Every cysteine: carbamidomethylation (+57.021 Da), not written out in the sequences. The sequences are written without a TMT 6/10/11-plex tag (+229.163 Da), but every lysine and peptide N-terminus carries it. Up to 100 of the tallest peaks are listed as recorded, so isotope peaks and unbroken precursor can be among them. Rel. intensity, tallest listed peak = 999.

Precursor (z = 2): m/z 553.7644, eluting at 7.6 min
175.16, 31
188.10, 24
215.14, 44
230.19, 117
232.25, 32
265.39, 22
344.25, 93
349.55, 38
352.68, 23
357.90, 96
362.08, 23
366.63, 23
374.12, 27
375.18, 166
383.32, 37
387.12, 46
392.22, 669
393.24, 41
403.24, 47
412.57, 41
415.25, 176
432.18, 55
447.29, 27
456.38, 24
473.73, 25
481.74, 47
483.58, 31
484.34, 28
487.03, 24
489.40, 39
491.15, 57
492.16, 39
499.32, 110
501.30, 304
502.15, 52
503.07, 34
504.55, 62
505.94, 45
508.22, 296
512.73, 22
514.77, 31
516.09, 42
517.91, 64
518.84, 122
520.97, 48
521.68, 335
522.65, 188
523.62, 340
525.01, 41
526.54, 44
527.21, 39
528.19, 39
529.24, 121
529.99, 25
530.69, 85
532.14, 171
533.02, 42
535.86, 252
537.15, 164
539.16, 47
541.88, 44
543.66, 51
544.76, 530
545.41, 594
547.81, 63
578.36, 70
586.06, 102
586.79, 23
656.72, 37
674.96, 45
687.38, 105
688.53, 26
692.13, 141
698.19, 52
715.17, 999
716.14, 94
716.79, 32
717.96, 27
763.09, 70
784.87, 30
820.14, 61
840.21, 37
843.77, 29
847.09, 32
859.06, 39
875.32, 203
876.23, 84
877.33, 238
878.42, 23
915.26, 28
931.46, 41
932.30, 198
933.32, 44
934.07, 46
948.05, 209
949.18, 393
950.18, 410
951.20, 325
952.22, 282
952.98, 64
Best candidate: GGANGECGR
Estimated probability: 99%
Calculated mass: 1105.5137 Da
Error: +0.5 ppm
Intensity explained: 33%
Cleavages seen: 7 of 8
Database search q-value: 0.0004
Protein: Potassium/sodium hyperpolarization-activated cyclic nucleotide-gated channel 2 (Hcn2, O88703)
Residues: 76-84
Organism: Mus musculus
Neutral mass: 1105.514 Da
Residues the ladder does not order: G1-G2
Fragment ions: 175.16 -> y1, 344.25 -> b2, 375.18 -> y3-NH3, 387.12 -> a3, 392.22 -> y3, 393.24 -> y3 isotope, 415.25 -> b3, 529.24 -> b4, 544.76 -> prec-H2O^2+, 586.06 -> b5, 692.13 -> y6, 715.17 -> b6, 716.14 -> b6 isotope, 875.32 -> b7, 876.23 -> b7 isotope, 932.30 -> b8, 933.32 -> b8 isotope

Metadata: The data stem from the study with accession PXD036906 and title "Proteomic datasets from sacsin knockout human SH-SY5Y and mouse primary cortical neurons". Sample source (organism): Mus musculus. Proteolysis was carried out with trypsin. Fragmented by CID. MS2 resolution: low (0.5 m/z tolerance).